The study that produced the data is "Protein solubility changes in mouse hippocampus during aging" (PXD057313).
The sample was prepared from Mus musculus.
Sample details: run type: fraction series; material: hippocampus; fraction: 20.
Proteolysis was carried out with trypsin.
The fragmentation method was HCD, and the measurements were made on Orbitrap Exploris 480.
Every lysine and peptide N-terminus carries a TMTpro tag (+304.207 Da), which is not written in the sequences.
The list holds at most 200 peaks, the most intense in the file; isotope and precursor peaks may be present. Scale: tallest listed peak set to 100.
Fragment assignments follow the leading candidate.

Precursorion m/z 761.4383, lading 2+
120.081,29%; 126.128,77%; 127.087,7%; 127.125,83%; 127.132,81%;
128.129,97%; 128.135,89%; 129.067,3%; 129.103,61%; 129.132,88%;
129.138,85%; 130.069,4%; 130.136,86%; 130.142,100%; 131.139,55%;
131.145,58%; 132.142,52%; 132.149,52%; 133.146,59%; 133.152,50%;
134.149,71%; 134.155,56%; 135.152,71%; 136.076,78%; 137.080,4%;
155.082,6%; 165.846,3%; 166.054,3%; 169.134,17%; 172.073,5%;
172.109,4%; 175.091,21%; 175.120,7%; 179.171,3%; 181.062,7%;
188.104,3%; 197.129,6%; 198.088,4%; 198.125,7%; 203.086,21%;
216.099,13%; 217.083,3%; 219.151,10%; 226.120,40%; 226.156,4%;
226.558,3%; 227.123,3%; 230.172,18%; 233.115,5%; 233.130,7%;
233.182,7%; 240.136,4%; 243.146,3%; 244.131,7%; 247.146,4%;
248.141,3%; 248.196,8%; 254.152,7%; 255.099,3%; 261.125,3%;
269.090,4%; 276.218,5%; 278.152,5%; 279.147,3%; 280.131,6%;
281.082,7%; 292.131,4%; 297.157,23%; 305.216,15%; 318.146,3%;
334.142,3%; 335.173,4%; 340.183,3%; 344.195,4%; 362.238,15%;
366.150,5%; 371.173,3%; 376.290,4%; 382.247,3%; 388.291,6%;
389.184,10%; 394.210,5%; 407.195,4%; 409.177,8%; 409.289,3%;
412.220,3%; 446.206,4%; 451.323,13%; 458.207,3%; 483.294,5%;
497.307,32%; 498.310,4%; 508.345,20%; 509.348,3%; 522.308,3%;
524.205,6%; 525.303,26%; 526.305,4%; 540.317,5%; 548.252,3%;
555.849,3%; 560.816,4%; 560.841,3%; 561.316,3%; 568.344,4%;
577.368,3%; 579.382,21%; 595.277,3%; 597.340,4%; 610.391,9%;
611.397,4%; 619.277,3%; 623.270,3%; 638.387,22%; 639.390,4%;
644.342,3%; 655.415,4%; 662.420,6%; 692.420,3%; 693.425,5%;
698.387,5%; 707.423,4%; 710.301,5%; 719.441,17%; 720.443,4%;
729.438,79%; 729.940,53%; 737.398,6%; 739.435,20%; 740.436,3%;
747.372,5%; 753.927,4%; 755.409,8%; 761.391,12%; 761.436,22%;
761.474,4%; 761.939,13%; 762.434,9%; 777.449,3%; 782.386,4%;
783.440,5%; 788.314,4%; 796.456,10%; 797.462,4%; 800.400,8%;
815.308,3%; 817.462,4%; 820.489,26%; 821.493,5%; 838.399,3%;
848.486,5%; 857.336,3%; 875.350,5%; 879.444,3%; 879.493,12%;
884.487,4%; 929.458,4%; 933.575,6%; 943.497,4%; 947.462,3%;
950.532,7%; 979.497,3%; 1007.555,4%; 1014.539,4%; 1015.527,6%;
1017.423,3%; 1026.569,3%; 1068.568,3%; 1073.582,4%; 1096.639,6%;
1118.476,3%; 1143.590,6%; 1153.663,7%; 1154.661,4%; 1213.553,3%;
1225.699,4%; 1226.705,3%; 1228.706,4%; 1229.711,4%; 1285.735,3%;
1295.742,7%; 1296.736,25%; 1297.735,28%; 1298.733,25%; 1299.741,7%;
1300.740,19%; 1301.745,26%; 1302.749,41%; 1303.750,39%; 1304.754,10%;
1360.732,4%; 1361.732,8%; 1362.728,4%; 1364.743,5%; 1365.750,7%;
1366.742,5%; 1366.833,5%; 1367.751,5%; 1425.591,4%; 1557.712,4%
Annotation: reporter ion (126.128); reporter ion (127.125); reporter ion (127.132); reporter ion (128.129); reporter ion (128.135); reporter ion (129.132); reporter ion (129.138); reporter ion (130.136); reporter ion (130.142); reporter ion (131.139); reporter ion (131.145); reporter ion (132.142); reporter ion (132.149); reporter ion (133.146); reporter ion (133.152); reporter ion (134.149); reporter ion (134.155); reporter ion (135.152); Imm-Y (136.076); Imm-Y isotope (137.080); intact tag (305.216); b1 (362.238); y1 (451.323); a2 (497.307); a2 isotope (498.310); y2 (508.345); y2 isotope (509.348); b2 (525.303); b2 isotope (526.305); y3 (579.382); a3 (610.391); a3 isotope (611.397); b3 (638.387); b3 isotope (639.390); y4-CH4SO (662.420); y5-CH4SO (719.441); y5-CH4SO isotope (720.443); prec-CH4SO^2 (729.438); prec-CH4SO^2 isotope (729.940); b4 (739.435); b4 isotope (740.436); prec^2 (761.436); prec^2 isotope (761.939); y5 (783.440); b5 (796.456); b5 isotope (797.462); y6-CH4SO (820.489); y6-CH4SO isotope (821.493); b6-CH4SO (879.493); y6 (884.487); y7-CH4SO (933.575); b6 (943.497); b7-CH4SO (950.532); b8-CH4SO (1007.555); b7 (1014.539); y8-CH4SO (1096.639)
Top candidate: GYLTGM[Oxidation]AGK
Certainty: 99%
Molecular formula: C55[13C]14H114N12[15N]4O19S | Monoisotopic mass: 1520.8518 Da | Error: +6.7 ppm | Share of listed intensity explained: 65% | Bonds covered: 8 of 8 | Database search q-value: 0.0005 | Taxon: Mus musculus